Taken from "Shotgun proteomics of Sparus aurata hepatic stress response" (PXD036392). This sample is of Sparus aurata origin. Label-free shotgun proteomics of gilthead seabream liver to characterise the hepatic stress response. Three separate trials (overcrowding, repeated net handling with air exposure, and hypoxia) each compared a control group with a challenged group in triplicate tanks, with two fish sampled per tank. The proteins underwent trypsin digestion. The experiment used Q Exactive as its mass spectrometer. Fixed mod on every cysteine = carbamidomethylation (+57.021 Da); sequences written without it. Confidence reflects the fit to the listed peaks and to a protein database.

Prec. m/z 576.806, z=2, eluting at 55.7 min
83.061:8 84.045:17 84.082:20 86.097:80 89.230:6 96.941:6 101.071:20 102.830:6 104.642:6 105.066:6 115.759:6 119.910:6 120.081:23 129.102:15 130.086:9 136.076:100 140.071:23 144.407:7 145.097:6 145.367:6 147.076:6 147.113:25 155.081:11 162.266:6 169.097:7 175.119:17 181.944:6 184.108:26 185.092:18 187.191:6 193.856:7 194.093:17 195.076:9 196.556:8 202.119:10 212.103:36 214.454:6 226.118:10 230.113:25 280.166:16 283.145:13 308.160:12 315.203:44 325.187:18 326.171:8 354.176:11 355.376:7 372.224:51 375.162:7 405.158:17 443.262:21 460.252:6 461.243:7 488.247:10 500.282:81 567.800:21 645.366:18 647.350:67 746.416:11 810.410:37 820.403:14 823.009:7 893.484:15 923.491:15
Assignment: QTIYFGAGPAK (prob. 99%)
Chemical formula: C54H81N13O15
Calculated mass: 1151.5975 Da
Share of listed intensity explained: 68%
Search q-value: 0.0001
Protein: Phosphoserine aminotransferase (PSAT1, A0A671XPG8)
Observed mass: 1151.597 Da
Stretches of unproven order: Q1-T2, P9-A10
Assignments:
83.061 8 unassigned
84.045 17 imm(Q-NH3)
84.082 20 imm(K-NH3)
86.097 80 imm(L/I)
89.230 6 unassigned
96.941 6 unassigned
101.071 20 a1
102.830 6 unassigned
104.642 6 unassigned
105.066 6 unassigned
115.759 6 unassigned
119.910 6 unassigned
120.081 23 imm(F)
129.102 15 y1-H2O
130.086 9 y1-NH3
136.076 100 imm(Y)
140.071 23 unassigned
144.407 7 unassigned
145.097 6 unassigned
145.367 6 unassigned
147.076 6 unassigned
147.113 25 y1
155.081 11 internal GP
162.266 6 unassigned
169.097 7 internal PA
175.119 17 unassigned
181.944 6 unassigned
184.108 26 unassigned
185.092 18 unassigned
187.191 6 unassigned
193.856 7 unassigned
194.093 17 unassigned
195.076 9 unassigned
196.556 8 unassigned
202.119 10 a2
212.103 36 b2-H2O
214.454 6 unassigned
226.118 10 internal AGP
230.113 25 b2
280.166 16 unassigned
283.145 13 unassigned
308.160 12 unassigned
315.203 44 y3
325.187 18 b3-H2O
326.171 8 b3-NH3
354.176 11 unassigned
355.376 7 unassigned
372.224 51 y4
375.162 7 unassigned
405.158 17 unassigned
443.262 21 y5
460.252 6 unassigned
461.243 7 unassigned
488.247 10 b4-H2O
500.282 81 y6
567.800 21 precursor-H2O++
645.366 18 unassigned
647.350 67 y7
746.416 11 unassigned
810.410 37 y8
820.403 14 b8-H2O
823.009 7 unassigned
893.484 15 unassigned
923.491 15 y9